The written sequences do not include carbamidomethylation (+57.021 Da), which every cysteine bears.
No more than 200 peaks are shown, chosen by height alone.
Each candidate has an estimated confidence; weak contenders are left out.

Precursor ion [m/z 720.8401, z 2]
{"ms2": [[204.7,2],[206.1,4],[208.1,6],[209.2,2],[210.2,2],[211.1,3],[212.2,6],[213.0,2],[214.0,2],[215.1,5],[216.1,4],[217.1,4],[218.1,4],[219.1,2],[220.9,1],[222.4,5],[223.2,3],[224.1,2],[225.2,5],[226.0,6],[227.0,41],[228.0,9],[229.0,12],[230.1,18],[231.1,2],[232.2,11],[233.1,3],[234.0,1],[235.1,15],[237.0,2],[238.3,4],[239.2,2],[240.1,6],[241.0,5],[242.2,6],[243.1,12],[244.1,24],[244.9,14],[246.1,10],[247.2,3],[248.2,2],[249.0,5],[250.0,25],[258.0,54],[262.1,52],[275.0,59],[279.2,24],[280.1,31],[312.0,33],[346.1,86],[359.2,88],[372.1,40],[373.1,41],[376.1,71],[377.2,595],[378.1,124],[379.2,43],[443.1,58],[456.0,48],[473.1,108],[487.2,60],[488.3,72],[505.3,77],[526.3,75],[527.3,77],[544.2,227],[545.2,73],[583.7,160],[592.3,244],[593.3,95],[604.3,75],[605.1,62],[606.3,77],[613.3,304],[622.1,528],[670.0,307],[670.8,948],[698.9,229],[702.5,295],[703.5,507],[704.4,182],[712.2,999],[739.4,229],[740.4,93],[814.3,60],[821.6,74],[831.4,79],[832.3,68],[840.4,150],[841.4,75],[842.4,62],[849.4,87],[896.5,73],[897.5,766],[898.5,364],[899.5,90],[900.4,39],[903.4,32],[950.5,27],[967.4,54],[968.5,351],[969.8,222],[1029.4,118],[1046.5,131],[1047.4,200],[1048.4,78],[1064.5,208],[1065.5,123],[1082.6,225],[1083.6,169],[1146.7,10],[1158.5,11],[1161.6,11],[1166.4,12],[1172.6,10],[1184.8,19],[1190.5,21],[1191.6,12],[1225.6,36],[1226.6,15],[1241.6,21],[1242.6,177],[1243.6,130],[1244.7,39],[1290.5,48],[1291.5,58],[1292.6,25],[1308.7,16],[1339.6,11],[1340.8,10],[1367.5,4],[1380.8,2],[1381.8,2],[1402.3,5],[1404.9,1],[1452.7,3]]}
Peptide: TPCNAGTFSQPEK[Label:2H(4)]
Estimated probability: 0.99
Elemental formula: C60H89[2H]4N17O22S
Calculated mass: 1439.6653 Da
Precursor mass error: +0.3 ppm
Share of listed intensity explained: 58%
Bond coverage: 11 of 12
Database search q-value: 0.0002
Protein match: Mitotic checkpoint protein BUB3 (BUB3, O43684)
Protein's organism: Homo sapiens
Order not fixed by the main ion series: T1-P2
Peak annotations:
262.1 → y2-H2O
280.1 → y2
359.2 → b3
377.2 → y3
378.1 → y3 M+1
456.0 → b4-NH3
473.1 → b4
487.2 → y4-H2O
488.3 → y4-NH3
505.3 → y4
526.3 → b5-H2O
527.3 → b5-NH3
544.2 → b5
545.2 → b5 M+1
592.3 → y5
593.3 → y5 M+1
622.1 → y11 2+
712.2 → prec-H2O 2+
739.4 → y6
740.4 → y6 M+1
831.4 → b8-H2O
840.4 → y7
841.4 → y7 M+1
849.4 → b8
897.5 → y8
898.5 → y8 M+1
950.5 → y9-H2O
968.5 → y9
1046.5 → b10-H2O
1047.4 → b10-NH3
1048.4 → b10-NH3 M+1
1064.5 → b10
1082.6 → y10
1083.6 → y10 M+1
1225.6 → y11-NH3
1226.6 → y11-NH3 M+1
1242.6 → y11
1243.6 → y11 M+1
1290.5 → b12

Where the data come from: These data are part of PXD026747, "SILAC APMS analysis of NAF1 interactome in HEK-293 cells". Organism(s): Homo sapiens. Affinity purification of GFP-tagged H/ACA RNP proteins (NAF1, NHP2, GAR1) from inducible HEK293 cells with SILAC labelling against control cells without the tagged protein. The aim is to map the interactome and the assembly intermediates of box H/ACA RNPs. Sample conditions: strain: Flp-In T-REx 293; material: cells; time: 3 h induction. The protease here was trypsin. Mass spectrometer: LTQ Orbitrap Elite. Expect fragment mass errors of up to 0.5 m/z.